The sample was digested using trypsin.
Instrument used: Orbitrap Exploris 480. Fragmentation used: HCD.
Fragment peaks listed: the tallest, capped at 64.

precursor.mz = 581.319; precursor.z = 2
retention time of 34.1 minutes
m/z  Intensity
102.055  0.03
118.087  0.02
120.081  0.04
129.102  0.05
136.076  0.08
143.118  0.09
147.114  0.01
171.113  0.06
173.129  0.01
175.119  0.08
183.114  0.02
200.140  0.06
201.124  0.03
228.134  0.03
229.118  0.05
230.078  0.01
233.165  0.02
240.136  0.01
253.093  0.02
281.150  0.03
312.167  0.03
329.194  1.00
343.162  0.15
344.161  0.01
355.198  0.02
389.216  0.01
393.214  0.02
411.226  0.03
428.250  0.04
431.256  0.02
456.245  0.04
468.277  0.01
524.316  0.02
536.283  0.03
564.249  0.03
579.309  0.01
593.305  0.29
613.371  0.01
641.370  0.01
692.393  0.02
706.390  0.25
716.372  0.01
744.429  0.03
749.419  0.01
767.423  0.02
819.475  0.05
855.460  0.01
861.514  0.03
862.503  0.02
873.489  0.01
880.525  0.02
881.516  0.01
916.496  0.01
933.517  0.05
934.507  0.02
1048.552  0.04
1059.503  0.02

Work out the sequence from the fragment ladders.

The precursor, m/z 581.319 with charge state 2+, has neutral mass 1160.623 Da.

y series, read from the C-terminus, beginning at water plus a proton (19.018):
y1 175.119: +156.101 = R
y3 389.216: +214.097 = a mass that would fit D + V
y4 536.283: +147.067 = F
y5 593.305: +57.022 = G
y6 706.390: +113.085 = L/I
y7 819.475: +113.085 = L/I
y8 933.517: +114.042 = N
y9 1048.552: +115.035 = D
What is left from the last y ion to MH+: 113.08 = L/I

Beginning at a proton (1.007), read the b ions from the N-terminus:
b2 229.118: +228.111 = a mass that would fit D + L/I, or E + V, or M + P
b3 343.162: +114.044 = N
b4 456.245: +113.083 = L/I

Sequence with mass gaps: LDNLLGF<214.097>R. Read L as L or I.

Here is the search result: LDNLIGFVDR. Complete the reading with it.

214.097 Da is VD, whose residues add up to 214.095.
The whole peptide comes to 1160.619 Da, against 1160.623 measured.

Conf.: very high, 99%
Peak identities: 120.081 is imm. F, 175.119 is y1, 201.124 is a2, 229.118 is b2, 343.162 is b3, 389.216 is y3, 428.250 is a4, 456.245 is b4, 536.283 is y4, 593.305 is y5, 706.390 is y6, 819.475 is y7, 855.460 is b8-NH3, 916.496 is y8-NH3, 933.517 is y8, 1048.552 is y9